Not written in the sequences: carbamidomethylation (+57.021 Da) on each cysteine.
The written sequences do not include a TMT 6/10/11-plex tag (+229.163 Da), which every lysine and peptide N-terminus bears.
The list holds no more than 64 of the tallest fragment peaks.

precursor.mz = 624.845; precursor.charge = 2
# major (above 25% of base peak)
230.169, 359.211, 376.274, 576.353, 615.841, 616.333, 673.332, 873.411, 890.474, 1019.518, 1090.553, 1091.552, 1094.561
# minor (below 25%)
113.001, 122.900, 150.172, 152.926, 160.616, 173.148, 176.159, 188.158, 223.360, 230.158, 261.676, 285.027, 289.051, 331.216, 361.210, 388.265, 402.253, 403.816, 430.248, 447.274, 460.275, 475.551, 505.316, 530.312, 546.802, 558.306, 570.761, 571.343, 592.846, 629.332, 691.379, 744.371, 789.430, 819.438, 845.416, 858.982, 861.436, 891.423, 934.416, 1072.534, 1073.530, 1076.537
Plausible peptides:
* EAQDAEK | 0.99
Modifications: only the fixed ones
Calculated monoisotopic mass: 1247.6763 Da
Bonds covered: 6 of 6
Protein's organism: Felis catus
Measured neutral mass: 1247.675 Da
Residues whose order the peaks leave open: none
Fragment matches: {"230.17": "intact tag", "331.22": "a1", "359.21": "b1", "376.27": "y1", "402.25": "a2", "430.25": "b2", "505.32": "y2", "530.31": "a3", "558.31": "b3", "576.35": "y3", "615.84": "parent-H2O²⁺", "616.33": "parent-NH3²⁺", "673.33": "b4", "691.38": "y4", "744.37": "b5", "819.44": "y5", "845.42": "a6", "873.41": "b6", "890.47": "y6"}

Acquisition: Sample organism: Felis catus. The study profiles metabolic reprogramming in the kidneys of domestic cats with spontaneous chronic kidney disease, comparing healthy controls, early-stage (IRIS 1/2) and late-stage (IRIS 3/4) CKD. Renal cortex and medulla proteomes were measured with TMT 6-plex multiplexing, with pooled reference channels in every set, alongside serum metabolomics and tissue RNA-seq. Peptides were produced with trypsin as the protease. Instrument = Orbitrap Fusion Lumos.